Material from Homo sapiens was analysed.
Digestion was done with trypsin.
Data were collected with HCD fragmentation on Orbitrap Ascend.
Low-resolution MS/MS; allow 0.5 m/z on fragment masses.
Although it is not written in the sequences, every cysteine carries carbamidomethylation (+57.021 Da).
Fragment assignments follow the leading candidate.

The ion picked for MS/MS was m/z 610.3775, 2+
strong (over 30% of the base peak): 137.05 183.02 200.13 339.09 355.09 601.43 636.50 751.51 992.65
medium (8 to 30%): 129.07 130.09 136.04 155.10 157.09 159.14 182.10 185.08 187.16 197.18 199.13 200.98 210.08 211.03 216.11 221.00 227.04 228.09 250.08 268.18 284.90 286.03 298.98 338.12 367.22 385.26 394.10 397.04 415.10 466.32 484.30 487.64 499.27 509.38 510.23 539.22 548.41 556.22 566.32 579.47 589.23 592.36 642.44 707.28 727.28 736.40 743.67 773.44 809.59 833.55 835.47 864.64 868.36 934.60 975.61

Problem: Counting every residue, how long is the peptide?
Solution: A total of 11 residues.

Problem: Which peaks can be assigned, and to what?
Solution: {"y1": 155.10, "y2": 268.18, "y3": 367.22, "y4": 466.32, "y5": 579.47, "y6": 636.50, "y7": 751.51, "y8": 864.64, "y9": 992.65, "b2": 228.09, "y1-H2O": 137.05, "y9-NH3": 975.61, "b2-H2O": 210.08, "b3-H2O": 338.12, "b3-NH3": 339.09, "b5-H2O": 566.32, "b7-H2O": 736.40, "b8-H2O": 835.47, "b9-H2O": 934.60, "a2": 200.13, "precursor-H2O^2": 601.43}

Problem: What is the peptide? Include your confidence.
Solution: QVQIDGLVVLK(+8.01), probability 99%

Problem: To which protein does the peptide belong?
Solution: Eukaryotic translation initiation factor 3 subunit H (EIF3H, O15372), residues 38 to 48.

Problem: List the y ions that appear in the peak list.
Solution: y1, y2, y3, y4, y5, y6, y7, y8 and y9.